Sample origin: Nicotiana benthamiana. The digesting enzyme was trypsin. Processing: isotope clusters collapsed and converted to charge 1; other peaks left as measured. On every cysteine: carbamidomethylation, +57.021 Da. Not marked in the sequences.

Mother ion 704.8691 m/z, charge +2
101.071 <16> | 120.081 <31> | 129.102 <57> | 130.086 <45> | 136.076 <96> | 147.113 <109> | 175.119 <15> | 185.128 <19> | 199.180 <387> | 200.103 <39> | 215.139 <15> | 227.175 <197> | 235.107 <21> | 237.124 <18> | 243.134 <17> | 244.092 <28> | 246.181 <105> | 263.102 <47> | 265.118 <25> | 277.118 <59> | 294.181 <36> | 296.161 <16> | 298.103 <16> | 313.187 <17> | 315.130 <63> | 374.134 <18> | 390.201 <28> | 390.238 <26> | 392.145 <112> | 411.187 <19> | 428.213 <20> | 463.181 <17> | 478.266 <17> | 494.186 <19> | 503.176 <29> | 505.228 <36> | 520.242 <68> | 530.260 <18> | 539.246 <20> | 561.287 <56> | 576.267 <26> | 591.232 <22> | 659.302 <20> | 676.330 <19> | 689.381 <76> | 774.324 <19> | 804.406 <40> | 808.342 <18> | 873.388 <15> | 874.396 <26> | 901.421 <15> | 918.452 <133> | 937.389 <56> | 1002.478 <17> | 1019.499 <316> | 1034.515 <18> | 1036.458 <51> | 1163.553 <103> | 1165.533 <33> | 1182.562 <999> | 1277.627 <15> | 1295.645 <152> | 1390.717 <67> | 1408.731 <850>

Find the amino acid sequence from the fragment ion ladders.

For precursor m/z 704.8691 and charge 2+: neutral mass 1407.724 Da.

Reading the y ions from the C-terminus, with water plus a proton (19.018) as the start:
y1 147.113: +128.095 = K
y2 246.181: +99.068 = V
y ion 561.287: +315.106 = a gap, perhaps E + W
y ion 689.381: +128.094 = K
y ion 804.406: +115.025 = D
y ion 918.452: +114.046 = N
y ion 1019.499: +101.047 = T
y ion 1182.562: +163.063 = Y
y ion 1295.645: +113.083 = L/I
The last y ion falls 113.09 short of MH+, which corresponds to L/I

Here is the b series, read from the N-terminus and starting from a proton (1.007):
b2 227.175: +226.168 = tentatively L/I + L/I
b3 390.238: +163.063 = Y
b ion 1034.515: +644.277 = a stretch that the mass alone does not identify
b ion 1163.553: +129.038 = E
(MH+ - H2O) less the final b ion: 227.17 = a gap, perhaps K + V

Between the cleavages of b 1034.515 and y 561.287, by the precursor mass: 186.06 = a gap, perhaps W, or A + D, or E + G

The steps fix LLYTNDK{186.06}EVK, where a mass stands for residues that they leave open. L = Leu or Ile.

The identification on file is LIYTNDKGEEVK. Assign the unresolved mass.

Gap 186.06 -> GE (186.064)
Total: 1407.725 Da calculated, 1407.724 Da from the precursor.

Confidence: near certain
Fragment annotation: 1182.562 (y10), 1408.731 (p), 199.180 (a2), 1019.499 (y9), 227.175 (b2), 1295.645 (y11), 918.452 (y8), 147.113 (y1), 246.181 (y2), 1163.553 (b10), 136.076 (Imm-Y), 689.381 (y6), 129.102 (y1-H2O), 561.287 (y5), 130.086 (y1-NH3), 804.406 (y7), 1165.533 (y10-NH3), 390.238 (b3), 265.118 (internal-YT), 494.186 (internal-YTND), 1034.515 (b9), 237.124 (internal-YT-CO), 1002.478 (y9-NH3), 901.421 (y8-NH3), 1277.627 (y11-H2O)